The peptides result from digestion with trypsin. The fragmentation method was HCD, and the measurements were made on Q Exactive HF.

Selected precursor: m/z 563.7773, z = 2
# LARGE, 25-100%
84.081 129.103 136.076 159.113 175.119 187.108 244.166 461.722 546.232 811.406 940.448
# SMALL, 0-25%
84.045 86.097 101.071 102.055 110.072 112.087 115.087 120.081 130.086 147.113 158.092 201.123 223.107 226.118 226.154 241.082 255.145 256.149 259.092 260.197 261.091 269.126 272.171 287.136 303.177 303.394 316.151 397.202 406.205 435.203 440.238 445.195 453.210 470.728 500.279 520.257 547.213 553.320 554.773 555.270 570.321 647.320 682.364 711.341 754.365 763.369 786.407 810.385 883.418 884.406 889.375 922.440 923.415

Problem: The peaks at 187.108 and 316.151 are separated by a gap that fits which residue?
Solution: The two peaks differ by 129.043; this matches glutamate (E), residue mass 129.043.

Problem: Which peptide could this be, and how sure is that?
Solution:
1) SVEEELHQR - 99%

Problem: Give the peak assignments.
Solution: {"imm E-H2O": 84.05, "imm L/I": 86.10, "imm Q": 101.07, "imm E": 102.06, "imm H": 110.07, "imm R-NH3": 112.09, "y1-NH3": 158.09, "a2": 159.11, "y1": 175.12, "b2": 187.11, "int(EE-H2O)": 241.08, "int(EE)": 259.09, "y2": 303.18, "b3": 316.15, "y6-H2O++": 397.20, "y6++": 406.21, "y3": 440.24, "b4": 445.20, "y7-H2O++": 461.72, "y7++": 470.73, "y8++": 520.26, "y4": 553.32, "precursor-H2O++": 554.77, "precursor-NH3++": 555.27, "y5": 682.36, "y6": 811.41, "y7-H2O": 922.44, "y7-NH3": 923.42, "y7": 940.45}

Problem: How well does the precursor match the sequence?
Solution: The calculated m/z equals 563.7780; accordingly, the error equals -1.2 ppm.

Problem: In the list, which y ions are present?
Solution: y1, y2, y3, y4, y5, y6, y7 and y8.